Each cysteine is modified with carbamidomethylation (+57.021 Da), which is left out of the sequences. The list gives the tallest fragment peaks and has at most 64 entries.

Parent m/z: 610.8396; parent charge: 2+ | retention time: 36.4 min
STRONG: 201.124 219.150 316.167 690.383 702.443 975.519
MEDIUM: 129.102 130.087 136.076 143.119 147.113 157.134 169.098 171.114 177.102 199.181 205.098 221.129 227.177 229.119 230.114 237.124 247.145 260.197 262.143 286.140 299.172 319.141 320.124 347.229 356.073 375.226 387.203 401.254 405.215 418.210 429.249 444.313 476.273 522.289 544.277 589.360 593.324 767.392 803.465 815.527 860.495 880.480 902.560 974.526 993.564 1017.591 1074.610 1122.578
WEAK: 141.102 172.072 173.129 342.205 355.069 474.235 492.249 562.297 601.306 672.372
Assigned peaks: 147.113 is y1 +K, 262.143 is y2 +D, 375.226 is y3 +L, 522.289 is y4 +F, 593.324 is y5 +A, 690.383 is y6 +P, 803.465 is y7 +I, 860.495 is y8 +G, 974.526 is y9 +N, 247.145 is b2 +VF, 418.210 is b4 +NG, 129.102 is y1-H2O, 130.087 is y1-NH3, 672.372 is y6-H2O, 219.150 is a2, 316.167 is int. PAF, 319.141 is int. FNG, 429.249 is int. IPAF, 544.277 is int. PAFLD
First choice: VFNGIPAFLDK, probability 99%
PTMs: none
Molecular formula: C59H89N13O15
Intensity explained: 46%
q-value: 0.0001
Neutral mass: 1219.665 Da
Order not shown by the fragments: V1-F2

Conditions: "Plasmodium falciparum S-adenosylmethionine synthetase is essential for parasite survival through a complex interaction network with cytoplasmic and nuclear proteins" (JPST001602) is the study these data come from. Sample details: organism: Plasmodium falciparum; strain: NF54; extract: streptavidin pull-down of biotinylated proteins; method: nanoLC-MS/MS Orbitrap Exploris 480 DDA positive mode. The sample was digested using trypsin. Fragmentation was done with HCD.